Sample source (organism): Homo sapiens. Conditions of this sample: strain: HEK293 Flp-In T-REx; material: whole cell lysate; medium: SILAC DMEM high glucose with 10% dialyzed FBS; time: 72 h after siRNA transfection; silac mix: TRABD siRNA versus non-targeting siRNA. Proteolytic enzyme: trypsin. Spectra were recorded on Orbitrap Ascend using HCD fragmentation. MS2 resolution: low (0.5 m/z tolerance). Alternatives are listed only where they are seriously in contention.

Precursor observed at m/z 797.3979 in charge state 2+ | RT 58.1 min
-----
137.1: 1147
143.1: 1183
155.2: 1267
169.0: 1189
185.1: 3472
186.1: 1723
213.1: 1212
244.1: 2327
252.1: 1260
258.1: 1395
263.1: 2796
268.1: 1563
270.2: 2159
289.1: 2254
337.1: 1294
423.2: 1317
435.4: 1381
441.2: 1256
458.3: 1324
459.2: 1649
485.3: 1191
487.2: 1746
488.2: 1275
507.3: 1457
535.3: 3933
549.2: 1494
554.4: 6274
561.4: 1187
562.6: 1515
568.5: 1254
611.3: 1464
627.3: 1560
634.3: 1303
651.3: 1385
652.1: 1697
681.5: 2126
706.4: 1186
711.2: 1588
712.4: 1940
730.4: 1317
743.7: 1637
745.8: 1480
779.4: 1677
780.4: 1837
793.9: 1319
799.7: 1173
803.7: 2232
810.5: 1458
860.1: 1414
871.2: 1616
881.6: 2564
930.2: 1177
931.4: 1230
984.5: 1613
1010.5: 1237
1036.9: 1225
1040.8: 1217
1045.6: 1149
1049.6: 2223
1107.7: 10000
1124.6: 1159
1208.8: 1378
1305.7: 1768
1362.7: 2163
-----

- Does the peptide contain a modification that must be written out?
  Yes, record carbamidomethylation on C1 and a heavy SILAC label on R15.

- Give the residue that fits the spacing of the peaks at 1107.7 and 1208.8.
  The spacing of 101.1 matches threonine (T), whose residue mass is 101.0.

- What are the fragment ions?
  185.1: y1, 289.1: b3, 459.2: a5, 487.2: b5, 554.4: y10++, 681.5: y6, 810.5: y7, 881.6: y8, 1010.5: y9, 1107.7: y10, 1208.8: y11, 1305.7: y12, 1362.7: y13

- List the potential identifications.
  C[Carbamidomethyl]AGPTPEAELQALAR[Label:13C(6)15N(4)] - 99%

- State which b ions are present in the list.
  b3 and b5.

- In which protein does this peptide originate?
  Ribosome biogenesis regulatory protein homolog (RRS1, Q15050), residues 52 to 66.